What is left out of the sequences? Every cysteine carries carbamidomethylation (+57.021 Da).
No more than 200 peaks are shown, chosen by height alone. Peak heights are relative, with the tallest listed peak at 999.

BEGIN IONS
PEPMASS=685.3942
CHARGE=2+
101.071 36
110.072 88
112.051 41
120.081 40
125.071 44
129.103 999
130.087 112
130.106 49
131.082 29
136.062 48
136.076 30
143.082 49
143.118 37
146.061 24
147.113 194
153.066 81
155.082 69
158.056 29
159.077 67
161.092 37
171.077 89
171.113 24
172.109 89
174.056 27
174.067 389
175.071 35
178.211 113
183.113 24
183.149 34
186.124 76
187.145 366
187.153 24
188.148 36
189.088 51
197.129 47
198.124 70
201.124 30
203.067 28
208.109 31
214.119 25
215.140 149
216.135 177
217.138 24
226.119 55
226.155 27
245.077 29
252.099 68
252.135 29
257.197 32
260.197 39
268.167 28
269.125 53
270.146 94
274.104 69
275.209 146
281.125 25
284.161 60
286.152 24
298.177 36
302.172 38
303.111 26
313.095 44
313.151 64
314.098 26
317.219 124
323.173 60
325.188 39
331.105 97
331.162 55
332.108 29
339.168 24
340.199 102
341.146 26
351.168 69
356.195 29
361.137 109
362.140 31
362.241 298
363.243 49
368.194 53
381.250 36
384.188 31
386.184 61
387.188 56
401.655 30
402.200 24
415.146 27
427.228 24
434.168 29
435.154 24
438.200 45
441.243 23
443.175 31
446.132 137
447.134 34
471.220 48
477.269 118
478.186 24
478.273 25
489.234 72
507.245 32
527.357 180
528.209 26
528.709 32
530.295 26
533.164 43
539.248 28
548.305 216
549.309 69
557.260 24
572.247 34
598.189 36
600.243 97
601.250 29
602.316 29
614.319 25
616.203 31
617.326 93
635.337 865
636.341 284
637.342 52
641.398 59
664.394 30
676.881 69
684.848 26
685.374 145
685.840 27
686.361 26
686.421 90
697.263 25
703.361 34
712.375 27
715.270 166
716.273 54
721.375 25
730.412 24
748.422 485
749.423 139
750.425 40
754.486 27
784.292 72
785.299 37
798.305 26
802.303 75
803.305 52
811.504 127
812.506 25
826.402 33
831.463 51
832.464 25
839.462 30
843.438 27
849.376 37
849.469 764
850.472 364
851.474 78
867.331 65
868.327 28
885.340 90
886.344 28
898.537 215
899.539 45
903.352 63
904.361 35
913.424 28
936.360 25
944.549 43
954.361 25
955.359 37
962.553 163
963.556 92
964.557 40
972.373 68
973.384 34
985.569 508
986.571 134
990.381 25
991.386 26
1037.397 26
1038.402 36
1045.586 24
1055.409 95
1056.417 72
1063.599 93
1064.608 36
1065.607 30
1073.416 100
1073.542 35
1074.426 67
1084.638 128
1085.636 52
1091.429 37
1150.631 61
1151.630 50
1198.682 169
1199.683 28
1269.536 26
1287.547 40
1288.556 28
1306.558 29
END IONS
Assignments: 129.10 is y1-H2O, 130.09 is y1-NH3, 130.11 is y1-H2O M+1, 143.12 is a1, 147.11 is y1, 171.11 is b1, 260.20 is y2, 317.22 is y3, 527.36 is y5, 641.40 is y6, 754.49 is y7, 811.50 is y8, 812.51 is y8 M+1, 898.54 is y9, 899.54 is y9 M+1, 985.57 is y10, 986.57 is y10 M+1, 1084.64 is y11, 1085.64 is y11 M+1, 1198.68 is y12, 1199.68 is y12 M+1
What it could be: {"(+42.01)-KNVSSGINPIGIK picked at isotope +1": "high", "(+42.01)-KN(+0.98)VSSGINPIGIK": "very low"}
Deamidation and a 13C precursor both add about 1 Da.
Mods: acetylation on the N-terminus
Molecular formula: C60H105N17O19
Monoisotopic mass: 1367.7773 Da
Explained intensity: 21%
Bonds covered: 11 of 12
Precursor neutral mass: 1368.774 Da (M+1 peak)
Order not fixed by the main ion series: P9-I10

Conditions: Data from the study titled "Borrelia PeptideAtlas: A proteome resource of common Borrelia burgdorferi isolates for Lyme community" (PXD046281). Sampled organism(s): Borreliella burgdorferi. Conditions of this sample: run type: fraction series; strain: B31-5A4; extract: total proteome, high pH reversed-phase fractionation; fraction: fraction 1.